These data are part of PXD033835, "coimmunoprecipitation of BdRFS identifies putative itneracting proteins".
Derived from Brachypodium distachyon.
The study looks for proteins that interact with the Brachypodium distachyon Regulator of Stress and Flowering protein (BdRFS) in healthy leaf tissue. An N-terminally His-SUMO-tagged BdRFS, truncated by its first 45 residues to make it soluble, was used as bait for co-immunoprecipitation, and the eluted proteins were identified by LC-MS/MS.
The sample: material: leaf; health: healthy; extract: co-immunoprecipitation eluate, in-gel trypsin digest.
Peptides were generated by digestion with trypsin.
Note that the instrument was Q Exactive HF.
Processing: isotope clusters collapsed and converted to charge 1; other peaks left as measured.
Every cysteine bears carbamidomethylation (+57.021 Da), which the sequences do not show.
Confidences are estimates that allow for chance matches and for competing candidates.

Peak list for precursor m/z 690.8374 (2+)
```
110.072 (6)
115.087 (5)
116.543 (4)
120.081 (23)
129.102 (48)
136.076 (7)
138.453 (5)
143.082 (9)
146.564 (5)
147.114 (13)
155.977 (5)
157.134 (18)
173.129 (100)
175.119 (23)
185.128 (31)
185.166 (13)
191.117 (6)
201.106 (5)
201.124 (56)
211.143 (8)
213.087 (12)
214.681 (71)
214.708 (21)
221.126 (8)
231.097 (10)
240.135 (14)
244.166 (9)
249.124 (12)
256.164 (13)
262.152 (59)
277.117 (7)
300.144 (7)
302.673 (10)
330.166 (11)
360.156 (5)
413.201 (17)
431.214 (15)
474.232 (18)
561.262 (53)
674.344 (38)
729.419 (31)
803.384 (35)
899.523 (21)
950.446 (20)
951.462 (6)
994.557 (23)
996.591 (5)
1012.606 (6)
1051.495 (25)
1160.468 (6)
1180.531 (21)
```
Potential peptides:
1) SLETFEISPDSR, secure
Modifications: none | Bond coverage: 9 of 11 | From protein: U3 small nucleolar RNA-associated protein 18 homolog (LOC100834791, I1HH75) | Protein positions: 341-352 | Protein's organism: Brachypodium distachyon | Precursor neutral mass: 1379.660 Da | Residues whose order the peaks leave open: S1-L2, P9-D10
Fragment assignments:
```
110.072 (6) <?>
115.087 (5) <?>
116.543 (4) <?>
120.081 (23) <immonium F>
129.102 (48) <?>
136.076 (7) <?>
138.453 (5) <?>
143.082 (9) <?>
146.564 (5) <?>
147.114 (13) <?>
155.977 (5) <?>
157.134 (18) <?>
173.129 (100) <a2>
175.119 (23) <y1>
185.128 (31) <?>
185.166 (13) <?>
191.117 (6) <?>
201.106 (5) <?>
201.124 (56) <b2>
211.143 (8) <?>
213.087 (12) <internal PD>
214.681 (71) <?>
214.708 (21) <?>
221.126 (8) <internal TF-CO>
231.097 (10) <internal ET>
240.135 (14) <?>
244.166 (9) <?>
249.124 (12) <internal TF>
256.164 (13) <?>
262.152 (59) <y2>
277.117 (7) <internal FE>
300.144 (7) <?>
302.673 (10) <?>
330.166 (11) <b3>
360.156 (5) <y3-NH3>
413.201 (17) <b4-H2O>
431.214 (15) <b4>
474.232 (18) <y4>
561.262 (53) <y5>
674.344 (38) <y6>
729.419 (31) <?>
803.384 (35) <y7>
899.523 (21) <?>
950.446 (20) <y8>
951.462 (6) <?>
994.557 (23) <?>
996.591 (5) <?>
1012.606 (6) <?>
1051.495 (25) <y9>
1160.468 (6) <?>
1180.531 (21) <y10>
```